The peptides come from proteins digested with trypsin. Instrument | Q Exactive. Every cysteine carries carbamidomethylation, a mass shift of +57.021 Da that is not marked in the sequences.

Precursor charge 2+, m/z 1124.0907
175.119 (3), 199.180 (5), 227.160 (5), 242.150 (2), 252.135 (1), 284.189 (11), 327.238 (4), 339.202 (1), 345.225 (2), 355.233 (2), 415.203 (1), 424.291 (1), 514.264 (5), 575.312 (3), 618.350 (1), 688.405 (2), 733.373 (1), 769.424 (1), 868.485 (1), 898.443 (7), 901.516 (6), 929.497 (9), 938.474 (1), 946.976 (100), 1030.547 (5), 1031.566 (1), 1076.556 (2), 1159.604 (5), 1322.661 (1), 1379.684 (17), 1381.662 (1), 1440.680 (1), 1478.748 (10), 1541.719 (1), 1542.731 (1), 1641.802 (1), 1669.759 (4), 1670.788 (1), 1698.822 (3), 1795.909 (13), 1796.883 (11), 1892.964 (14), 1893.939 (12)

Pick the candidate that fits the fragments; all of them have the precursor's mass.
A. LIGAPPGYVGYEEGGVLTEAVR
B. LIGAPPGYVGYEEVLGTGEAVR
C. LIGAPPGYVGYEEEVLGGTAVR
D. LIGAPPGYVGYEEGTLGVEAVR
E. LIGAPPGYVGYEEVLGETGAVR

A fits best. b and y ions matched in the spectrum: 19 for A, 17 for B, 17 for C, 17 for D and 17 for E.

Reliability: 99%
Peak identities: {"y1": 175.119, "a2": 199.180, "IGA internal": 242.150, "PPG internal": 252.135, "a4": 327.238, "IGAP internal": 339.202, "y3": 345.225, "b4": 355.233, "PPGYV internal": 514.264, "y5": 575.312, "y6": 688.405, "b8": 769.424, "b9": 868.485, "y17(2+)": 898.443, "y9": 901.516, "y18-17(2+)": 938.474, "y18(2+)": 946.976, "y10": 1030.547, "y11": 1159.604, "y12": 1322.661, "y13": 1379.684, "y14": 1478.748, "y15": 1641.802, "y16": 1698.822, "y17": 1795.909, "y18": 1892.964}